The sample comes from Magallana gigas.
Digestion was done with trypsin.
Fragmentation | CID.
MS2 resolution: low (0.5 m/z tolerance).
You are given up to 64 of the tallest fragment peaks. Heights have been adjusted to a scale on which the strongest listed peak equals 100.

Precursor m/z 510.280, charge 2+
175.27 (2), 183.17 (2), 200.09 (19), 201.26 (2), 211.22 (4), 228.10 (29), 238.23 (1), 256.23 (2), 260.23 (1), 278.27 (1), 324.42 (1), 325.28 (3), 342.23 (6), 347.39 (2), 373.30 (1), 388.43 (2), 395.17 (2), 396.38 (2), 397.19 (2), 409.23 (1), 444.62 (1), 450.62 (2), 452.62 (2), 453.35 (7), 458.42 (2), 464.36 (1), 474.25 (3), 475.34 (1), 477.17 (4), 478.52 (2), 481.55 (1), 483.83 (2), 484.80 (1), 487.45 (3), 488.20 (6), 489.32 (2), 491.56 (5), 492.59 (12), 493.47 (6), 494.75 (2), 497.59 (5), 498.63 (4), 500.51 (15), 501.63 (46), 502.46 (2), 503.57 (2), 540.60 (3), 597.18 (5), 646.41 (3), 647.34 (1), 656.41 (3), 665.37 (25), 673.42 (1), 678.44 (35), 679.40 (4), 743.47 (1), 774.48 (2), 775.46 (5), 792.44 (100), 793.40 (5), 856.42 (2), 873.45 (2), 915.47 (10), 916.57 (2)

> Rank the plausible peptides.
NLNYPASIK
Confidence in the match: 0.99
Could also be: n/a

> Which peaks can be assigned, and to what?
- a2, 200.09
- b2-NH3, 211.22
- b2, 228.10
- b3-NH3, 325.28
- b3, 342.23
- y8^2, 453.35
- b4-NH3, 488.20
- b4-NH3 iso1, 489.32
- parent-H2O^2, 501.63
- b6-NH3, 656.41
- y6, 678.44
- y6 iso1, 679.40
- y7-H2O, 774.48
- y7-NH3, 775.46
- y7, 792.44
- y7 iso1, 793.40
- b8-NH3, 856.42
- b8, 873.45

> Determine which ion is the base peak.
The peak at m/z 792.44 is y7: the last 7 residues (NYPASIK), charge 1+.

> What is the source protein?
Aminopeptidase N (A0A8W8MFB7), residues 3244 to 3252; number of other genes with the same peptide: 1.